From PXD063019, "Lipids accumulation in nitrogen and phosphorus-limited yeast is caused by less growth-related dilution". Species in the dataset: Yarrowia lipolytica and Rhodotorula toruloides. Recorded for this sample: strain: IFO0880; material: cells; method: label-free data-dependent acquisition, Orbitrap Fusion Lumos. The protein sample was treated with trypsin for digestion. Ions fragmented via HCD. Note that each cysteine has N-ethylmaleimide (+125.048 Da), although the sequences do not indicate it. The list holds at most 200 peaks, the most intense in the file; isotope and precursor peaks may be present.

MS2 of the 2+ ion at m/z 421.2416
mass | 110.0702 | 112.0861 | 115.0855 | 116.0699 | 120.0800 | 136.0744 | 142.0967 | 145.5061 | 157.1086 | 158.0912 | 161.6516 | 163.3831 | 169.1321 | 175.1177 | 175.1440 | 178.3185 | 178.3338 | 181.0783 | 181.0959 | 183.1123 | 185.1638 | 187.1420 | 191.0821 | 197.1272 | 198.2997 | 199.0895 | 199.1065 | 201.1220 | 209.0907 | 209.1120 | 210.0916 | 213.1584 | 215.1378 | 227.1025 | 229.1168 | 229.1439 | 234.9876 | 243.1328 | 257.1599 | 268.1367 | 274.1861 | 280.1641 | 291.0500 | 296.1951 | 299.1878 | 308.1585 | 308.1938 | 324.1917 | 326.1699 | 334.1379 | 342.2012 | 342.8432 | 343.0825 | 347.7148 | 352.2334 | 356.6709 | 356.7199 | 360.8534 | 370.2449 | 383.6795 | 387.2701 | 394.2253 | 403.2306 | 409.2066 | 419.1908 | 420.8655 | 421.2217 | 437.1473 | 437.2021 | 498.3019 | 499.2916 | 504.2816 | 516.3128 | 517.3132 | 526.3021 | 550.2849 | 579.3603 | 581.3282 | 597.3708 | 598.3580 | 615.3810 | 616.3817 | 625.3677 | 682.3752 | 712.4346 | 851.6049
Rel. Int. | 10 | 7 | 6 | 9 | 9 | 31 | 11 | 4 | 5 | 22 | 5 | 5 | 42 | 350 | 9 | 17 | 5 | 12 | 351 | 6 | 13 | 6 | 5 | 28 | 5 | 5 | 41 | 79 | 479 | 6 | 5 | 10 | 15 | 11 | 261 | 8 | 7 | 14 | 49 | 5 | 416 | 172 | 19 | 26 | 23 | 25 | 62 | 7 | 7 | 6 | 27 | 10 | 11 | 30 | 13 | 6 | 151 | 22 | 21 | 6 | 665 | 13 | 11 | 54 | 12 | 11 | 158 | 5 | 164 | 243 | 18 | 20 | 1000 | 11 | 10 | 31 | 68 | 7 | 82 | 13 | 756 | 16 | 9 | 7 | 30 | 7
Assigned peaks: 175.1177 -> y1 +R | 274.1861 -> y2 +V | 387.2701 -> y3 +L | 516.3128 -> y4 +E | 615.3810 -> y5 +V | 308.1938 -> y5 2+ | 712.4346 -> y6 +P | 356.7199 -> y6 2+ | 227.1025 -> b2 +EP | 326.1699 -> b3 +V | 157.1086 -> y1-H2O | 158.0912 -> y1-NH3 | 257.1599 -> y2-NH3 | 370.2449 -> y3-NH3 | 498.3019 -> y4-H2O | 597.3708 -> y5-H2O | 598.3580 -> y5-NH3 | 299.1878 -> y5-H2O 2+ | 347.7148 -> y6-H2O 2+ | 209.0907 -> b2-H2O | 308.1585 -> b3-H2O | 437.2021 -> b4-H2O | 550.2849 -> b5-H2O | 199.1065 -> a2 | 169.1321 -> internal PV-CO | 185.1638 -> internal LV-CO | 197.1272 -> internal PV | 201.1220 -> internal VE-CO | 213.1584 -> internal LV | 215.1378 -> internal EL-CO | 229.1168 -> internal VE | 243.1328 -> internal EL | 324.1917 -> internal VEL-H2O | 342.2012 -> internal VEL | 112.0861 -> imm. R-NH3 | 210.0916 -> b2-H2O 13C | 517.3132 -> y4 13C | 616.3817 -> y5 13C
Proposed peptide: EPVELVR - 99%
Monoisotopic mass: 840.4705 Da | Precursor mass error: -2.2 ppm | Share of listed intensity explained: 81% | Backbone bonds with an ion: 6 of 6 | Measured neutral mass: 840.469 Da